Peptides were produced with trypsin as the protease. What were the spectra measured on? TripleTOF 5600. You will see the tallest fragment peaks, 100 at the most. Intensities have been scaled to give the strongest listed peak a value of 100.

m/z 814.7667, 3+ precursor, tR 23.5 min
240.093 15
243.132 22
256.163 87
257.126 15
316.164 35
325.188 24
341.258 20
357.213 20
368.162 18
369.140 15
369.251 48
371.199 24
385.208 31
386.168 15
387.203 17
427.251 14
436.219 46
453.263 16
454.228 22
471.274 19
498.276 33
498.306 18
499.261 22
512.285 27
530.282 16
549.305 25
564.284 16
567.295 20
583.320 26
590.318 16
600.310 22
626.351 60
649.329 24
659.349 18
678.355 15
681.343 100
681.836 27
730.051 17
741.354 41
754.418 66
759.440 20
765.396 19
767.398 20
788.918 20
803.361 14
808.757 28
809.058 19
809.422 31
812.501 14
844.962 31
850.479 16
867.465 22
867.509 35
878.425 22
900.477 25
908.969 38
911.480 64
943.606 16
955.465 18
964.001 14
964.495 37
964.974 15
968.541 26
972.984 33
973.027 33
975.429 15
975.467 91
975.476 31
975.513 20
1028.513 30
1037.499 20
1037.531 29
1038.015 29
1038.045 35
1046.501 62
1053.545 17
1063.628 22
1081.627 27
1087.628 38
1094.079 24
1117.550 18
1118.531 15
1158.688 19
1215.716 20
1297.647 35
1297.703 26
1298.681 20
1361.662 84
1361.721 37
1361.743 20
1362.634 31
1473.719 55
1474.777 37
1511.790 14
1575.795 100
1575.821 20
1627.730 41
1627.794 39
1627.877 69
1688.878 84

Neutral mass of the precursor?
Mass (neutral) 2441.278 Da, computed as (m/z − 1.00728) × 3.

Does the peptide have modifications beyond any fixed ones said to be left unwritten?
Yes, namely oxidation on M18.

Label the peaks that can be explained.
y6 741.354, y7 +H 878.425, y8 +P 975.476, y9 +A 1046.501, y10 +A 1117.550, y12 +PF 1361.662, y12 2+ 681.343, y13 +L 1474.777, y14 +T 1575.795, y15 +L 1688.878, y15 2+ 844.962, y16 2+ +Q 908.969, y17 2+ +Q 972.984, y18 2+ +E 1037.531, y19 2+ +L 1094.079, b3 +AAL 256.163, b4 +L 369.251, b6 +EQ 626.351, b7 +Q 754.418, b8 +L 867.509, b9 +T 968.541, b10 +L 1081.627, y8-CH4SO 911.480, y9-H2O 1028.513, y10-CH4SO 1053.545, y16-NH3 2+ 900.477, y17-H2O 2+ 964.001, y17-NH3 2+ 964.495, b8-NH3 850.479, b10-H2O 1063.628, a4 341.258, parent-H2O 3+ 808.757, int. QQ 257.126, int. PFA 316.164, int. EQQ 386.168, int. PFAA 387.203

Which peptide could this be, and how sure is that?
AALLEQQLTLPFAAPHSM(+15.99)FNVK
How sure: near certain, 99%